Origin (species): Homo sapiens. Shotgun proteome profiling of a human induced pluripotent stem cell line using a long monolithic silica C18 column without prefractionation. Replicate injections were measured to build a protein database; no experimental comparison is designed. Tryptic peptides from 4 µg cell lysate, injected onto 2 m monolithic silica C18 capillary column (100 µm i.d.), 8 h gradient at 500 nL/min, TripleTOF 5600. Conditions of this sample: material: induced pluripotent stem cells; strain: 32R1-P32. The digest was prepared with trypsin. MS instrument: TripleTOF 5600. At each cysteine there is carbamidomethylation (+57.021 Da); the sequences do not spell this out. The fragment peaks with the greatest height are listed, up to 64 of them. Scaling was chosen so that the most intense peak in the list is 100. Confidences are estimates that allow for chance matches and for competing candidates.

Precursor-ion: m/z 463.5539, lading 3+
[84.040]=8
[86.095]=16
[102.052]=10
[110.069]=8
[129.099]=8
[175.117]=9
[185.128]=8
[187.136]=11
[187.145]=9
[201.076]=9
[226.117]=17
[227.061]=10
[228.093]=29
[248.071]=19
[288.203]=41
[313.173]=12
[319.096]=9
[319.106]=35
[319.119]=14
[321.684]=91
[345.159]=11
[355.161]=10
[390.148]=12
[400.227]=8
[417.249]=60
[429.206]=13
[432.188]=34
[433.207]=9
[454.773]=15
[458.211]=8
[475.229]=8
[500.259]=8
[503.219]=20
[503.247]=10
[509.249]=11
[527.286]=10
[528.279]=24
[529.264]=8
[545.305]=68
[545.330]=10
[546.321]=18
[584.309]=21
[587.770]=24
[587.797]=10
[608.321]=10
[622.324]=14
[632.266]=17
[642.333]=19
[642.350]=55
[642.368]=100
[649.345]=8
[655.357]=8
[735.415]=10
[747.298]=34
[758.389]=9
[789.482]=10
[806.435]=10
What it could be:
1) SCALAEDPQELR: near certain, 99%
Modifications: only the fixed ones; Formula: C56H93N17O22S; Calculated mass: 1387.6402 Da; Error: -0.2 ppm; Species: Homo sapiens; Precursor neutral mass: 1387.640 Da
Annotated peaks: 321.68 (y5^2) | 545.31 (y4) | 417.25 (y3) | 642.35 (y5) | 288.20 (y2) | 319.11 (b3) | 432.19 (b4) | 747.30 (b7) | 528.28 (y4-17) | 503.22 (b5) | 248.07 (b2) | 226.12 (int(PQ)) | 632.27 (b6) | 86.10 (Imm-L/I) | 313.17 (y5-17^2) | 345.16 (int(CAL)) | 355.16 (int(PQE)) | 527.29 (y4-18) | 175.12 (y1) | 185.13 (int(AL)) | 475.23 (a5)